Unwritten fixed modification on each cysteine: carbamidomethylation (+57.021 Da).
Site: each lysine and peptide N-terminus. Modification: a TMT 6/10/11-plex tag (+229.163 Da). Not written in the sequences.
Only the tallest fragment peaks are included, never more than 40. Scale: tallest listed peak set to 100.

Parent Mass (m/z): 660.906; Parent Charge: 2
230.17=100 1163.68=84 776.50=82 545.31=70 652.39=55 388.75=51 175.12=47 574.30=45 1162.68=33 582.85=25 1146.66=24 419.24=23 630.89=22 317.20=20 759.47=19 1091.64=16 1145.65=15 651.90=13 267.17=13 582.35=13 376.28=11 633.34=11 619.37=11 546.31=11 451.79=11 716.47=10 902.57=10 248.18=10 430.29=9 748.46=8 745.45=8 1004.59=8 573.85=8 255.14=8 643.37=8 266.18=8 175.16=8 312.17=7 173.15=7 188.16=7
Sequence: SIDKPFR - 0.98
Modified residues: only the fixed ones; Molecular formula: C55[13C]8H103N13[15N]2O15; Calculated mass: 1319.7967 Da; Intensity explained: 54%; From protein: HBS1-like protein (HBS1L, Q9Y450); Protein positions: 483-489; Observed mass: 1319.797 Da
Marked peaks:
230.17=100(whole tag) 1163.68=84(?) 776.50=82(y4) 545.31=70(b3) 652.39=55(precursor-NH3^2+) 388.75=51(y4^2+) 175.12=47(y1) 574.30=45(?) 1162.68=33(?) 582.85=25(?) 1146.66=24(?) 419.24=23(y3) 630.89=22(?) 317.20=20(b1) 759.47=19(y4-NH3) 1091.64=16(?) 1145.65=15(?) 651.90=13(precursor-H2O^2+) 267.17=13(?) 582.35=13(?) 376.28=11(?) 633.34=11(?) 619.37=11(?) 546.31=11(?) 451.79=11(b4^2+) 716.47=10(?) 902.57=10(b4) 248.18=10(?) 430.29=9(b2) 748.46=8(?) 745.45=8(?) 1004.59=8(?) 573.85=8(b6^2+) 255.14=8(?) 643.37=8(?) 266.18=8(?) 175.16=8(?) 312.17=7(?) 173.15=7(?) 188.16=7(?)

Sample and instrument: The origin of the sample is Homo sapiens. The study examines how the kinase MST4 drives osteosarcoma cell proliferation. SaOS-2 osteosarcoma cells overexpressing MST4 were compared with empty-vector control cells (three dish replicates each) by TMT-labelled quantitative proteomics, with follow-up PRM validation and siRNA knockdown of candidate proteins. Sample conditions: strain: SaOS-2; material: osteosarcoma cells; tmt mix: MST4 overexpression and empty vector control, three replicates each. Proteins were digested with trypsin. Recorded with HCD fragmentation (instrument: Orbitrap Fusion).